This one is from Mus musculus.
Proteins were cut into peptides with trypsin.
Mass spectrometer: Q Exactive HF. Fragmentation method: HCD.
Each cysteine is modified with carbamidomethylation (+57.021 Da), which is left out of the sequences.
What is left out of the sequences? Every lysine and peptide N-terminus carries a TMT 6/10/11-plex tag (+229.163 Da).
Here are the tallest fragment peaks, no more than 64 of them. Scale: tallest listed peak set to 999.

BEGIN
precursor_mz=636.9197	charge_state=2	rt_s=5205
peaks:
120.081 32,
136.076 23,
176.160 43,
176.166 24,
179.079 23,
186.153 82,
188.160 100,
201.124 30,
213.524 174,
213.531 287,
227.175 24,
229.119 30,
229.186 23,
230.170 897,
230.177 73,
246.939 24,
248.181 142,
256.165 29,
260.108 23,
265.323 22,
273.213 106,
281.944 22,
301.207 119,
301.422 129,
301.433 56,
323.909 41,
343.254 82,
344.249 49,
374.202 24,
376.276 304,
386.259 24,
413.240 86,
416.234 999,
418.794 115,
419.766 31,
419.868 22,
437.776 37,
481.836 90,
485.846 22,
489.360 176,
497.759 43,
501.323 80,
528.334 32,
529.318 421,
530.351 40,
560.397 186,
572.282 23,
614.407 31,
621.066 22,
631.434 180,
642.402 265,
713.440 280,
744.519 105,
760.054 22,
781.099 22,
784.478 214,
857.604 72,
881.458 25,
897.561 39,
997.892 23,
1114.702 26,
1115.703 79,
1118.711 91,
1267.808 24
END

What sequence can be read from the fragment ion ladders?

Precursor m/z = 636.9197, charge = 2+, neutral mass = 1271.825 Da.

Reading the y ions from the C-terminus, with water plus a proton (19.018) as the start:
y1 376.276: +357.258 = K(+229.16)
y2 489.360: +113.084 = L/I
y3 560.397: +71.037 = A
y4 631.434: +71.037 = A
y5 744.519: +113.085 = L/I
y6 857.604: +113.085 = L/I
How far from the last y ion to MH+? 415.23 = a mass that would fit W, or A + D, or E + G, after taking off the terminal +229.16

b-ion ladder, read starting at the N-terminus, from a single proton (1.007):
b1 301.207: +300.200 = A with the terminal +229.16
b2 416.234: +115.027 = D
b3 529.318: +113.084 = L/I
b4 642.402: +113.084 = L/I
b5 713.440: +71.038 = A
b6 784.478: +71.038 = A
b7 897.561: +113.083 = L/I
From the last b ion to the whole peptide (MH+ - H2O): 357.26 = K(+229.16)

This spectrum was matched to ADIIAALK, which has a computed mass of 1271.822 Da. Note that the steps do not separate L from I.

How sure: 99%
Annotation: b(2) at 416.234 | cleaved tag at 230.170 | b(3) at 529.318 | y(1) at 376.276 | b(5) at 713.440 | b(4) at 642.402 | b(6) at 784.478 | y(3) at 560.397 | y(4) at 631.434 | y(2) at 489.360 | b(1) at 301.207 | a(1) at 273.213 | y(5) at 744.519 | internal-DIIA at 413.240 | a(3) at 501.323 | y(6) at 857.604 | b(7) at 897.561 | y(4)-17 at 614.407 | internal-DI at 229.119 | internal-DI-28 at 201.124 | internal-IAA at 256.165 | internal-II at 227.175